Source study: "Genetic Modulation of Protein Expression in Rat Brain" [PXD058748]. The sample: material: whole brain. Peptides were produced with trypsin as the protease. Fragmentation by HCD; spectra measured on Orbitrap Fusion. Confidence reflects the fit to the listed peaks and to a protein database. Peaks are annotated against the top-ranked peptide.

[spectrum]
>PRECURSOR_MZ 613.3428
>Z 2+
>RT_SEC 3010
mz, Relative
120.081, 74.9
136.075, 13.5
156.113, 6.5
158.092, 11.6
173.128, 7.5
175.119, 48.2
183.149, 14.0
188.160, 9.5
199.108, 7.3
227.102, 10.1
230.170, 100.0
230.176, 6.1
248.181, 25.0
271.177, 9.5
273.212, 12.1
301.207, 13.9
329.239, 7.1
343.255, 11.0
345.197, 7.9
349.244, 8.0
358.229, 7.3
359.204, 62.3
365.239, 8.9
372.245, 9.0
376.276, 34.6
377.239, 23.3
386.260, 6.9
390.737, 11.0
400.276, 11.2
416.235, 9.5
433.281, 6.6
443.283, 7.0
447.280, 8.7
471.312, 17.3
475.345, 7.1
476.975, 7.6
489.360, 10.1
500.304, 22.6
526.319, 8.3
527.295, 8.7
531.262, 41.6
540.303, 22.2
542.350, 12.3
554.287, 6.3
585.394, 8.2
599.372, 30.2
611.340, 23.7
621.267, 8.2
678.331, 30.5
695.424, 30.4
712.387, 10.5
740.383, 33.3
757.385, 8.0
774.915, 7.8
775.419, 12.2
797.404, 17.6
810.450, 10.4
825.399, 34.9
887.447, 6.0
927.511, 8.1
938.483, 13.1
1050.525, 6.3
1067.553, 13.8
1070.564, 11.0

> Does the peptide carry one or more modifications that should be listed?
Yes, the following: a TMT 6/10/11-plex tag on the N-terminus.

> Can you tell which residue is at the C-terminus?
R, arginine.

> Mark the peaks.
whole tag (230.170), immonium F (120.081), y1 (175.119), b3 (531.262), b5 (825.399), b4 (678.331), y5 (695.424), a5 (797.404), b1 (301.207), b6 (938.483), a1 (273.212), y1-NH3 (158.092), y6 (810.450), b2 (416.235), y2-NH3 (271.177)

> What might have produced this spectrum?
[TMT6plex]-ADDFFLLR [confident, 99%]

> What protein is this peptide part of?
SEC14-like lipid binding 4 (Sec14l4, D3ZUU8), residues 33 to 40.

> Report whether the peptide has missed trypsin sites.
No site was missed.